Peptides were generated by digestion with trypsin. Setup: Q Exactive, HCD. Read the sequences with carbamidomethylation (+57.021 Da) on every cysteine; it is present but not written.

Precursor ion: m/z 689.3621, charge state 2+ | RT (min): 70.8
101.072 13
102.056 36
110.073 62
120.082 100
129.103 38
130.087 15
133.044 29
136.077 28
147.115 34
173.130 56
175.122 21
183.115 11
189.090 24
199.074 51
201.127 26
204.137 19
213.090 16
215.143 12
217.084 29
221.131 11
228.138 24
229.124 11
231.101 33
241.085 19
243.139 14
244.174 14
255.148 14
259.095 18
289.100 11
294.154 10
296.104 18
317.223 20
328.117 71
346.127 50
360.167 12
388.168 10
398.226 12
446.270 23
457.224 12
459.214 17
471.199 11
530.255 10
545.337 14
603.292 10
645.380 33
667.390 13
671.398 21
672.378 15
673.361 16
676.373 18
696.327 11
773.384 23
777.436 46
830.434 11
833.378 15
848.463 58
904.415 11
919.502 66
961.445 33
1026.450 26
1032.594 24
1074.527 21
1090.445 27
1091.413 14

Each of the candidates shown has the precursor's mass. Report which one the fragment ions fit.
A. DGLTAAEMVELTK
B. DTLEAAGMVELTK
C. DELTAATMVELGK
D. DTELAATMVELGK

Answer: D
Matched b and y ions: 1 for A, 6 for B, 11 for C and 14 for D.

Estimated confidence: 0.99
Assigned peaks:
* 147.115 = y1
* 204.137 = y2
* 317.223 = y3
* 446.270 = y4
* 545.337 = y5
* 676.373 = y6
* 777.436 = y7
* 848.463 = y8
* 919.502 = y9
* 1032.594 = y10
* 217.084 = b2
* 346.127 = b3
* 459.214 = b4
* 530.255 = b5
* 833.378 = b8
* 129.103 = y1-H2O
* 130.087 = y1-NH3
* 199.074 = b2-H2O
* 328.117 = b3-H2O
* 189.090 = a2
* 102.056 = imm(E)